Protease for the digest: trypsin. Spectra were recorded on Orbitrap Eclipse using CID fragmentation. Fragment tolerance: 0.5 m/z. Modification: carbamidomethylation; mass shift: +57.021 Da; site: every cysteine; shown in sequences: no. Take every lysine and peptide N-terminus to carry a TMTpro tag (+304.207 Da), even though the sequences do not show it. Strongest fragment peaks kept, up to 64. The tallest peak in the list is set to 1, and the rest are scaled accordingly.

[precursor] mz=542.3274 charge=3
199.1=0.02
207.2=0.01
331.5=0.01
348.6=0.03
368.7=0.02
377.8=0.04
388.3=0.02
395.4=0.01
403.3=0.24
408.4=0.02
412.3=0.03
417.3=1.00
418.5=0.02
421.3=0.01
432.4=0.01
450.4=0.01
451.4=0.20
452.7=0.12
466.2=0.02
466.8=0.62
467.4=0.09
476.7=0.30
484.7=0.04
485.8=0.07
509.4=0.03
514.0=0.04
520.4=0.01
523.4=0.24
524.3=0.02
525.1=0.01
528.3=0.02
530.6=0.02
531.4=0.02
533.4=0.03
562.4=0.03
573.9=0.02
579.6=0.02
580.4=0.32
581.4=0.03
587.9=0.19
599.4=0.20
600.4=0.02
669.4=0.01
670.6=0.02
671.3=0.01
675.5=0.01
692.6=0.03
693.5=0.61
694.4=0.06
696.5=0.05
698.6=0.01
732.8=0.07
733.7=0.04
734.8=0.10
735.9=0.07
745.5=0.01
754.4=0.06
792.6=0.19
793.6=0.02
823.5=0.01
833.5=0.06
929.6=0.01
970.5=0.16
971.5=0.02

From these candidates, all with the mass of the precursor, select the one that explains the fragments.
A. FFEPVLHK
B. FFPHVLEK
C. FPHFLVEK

B, namely FFPHVLEK.

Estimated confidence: 0.99
Identified fragments:
b(4)++ 417.3
y(1) 451.4
b(5)++ 466.8
y(6)++ 514.0
b(6)++ 523.4
y(2)-H2O 562.4
y(2) 580.4
b(2) 599.4
b(2) 13C 600.4
y(3) 693.5
y(3) 13C 694.4
b(3) 696.5
y(4) 792.6
y(4) 13C 793.6
b(4) 833.5
y(5) 929.6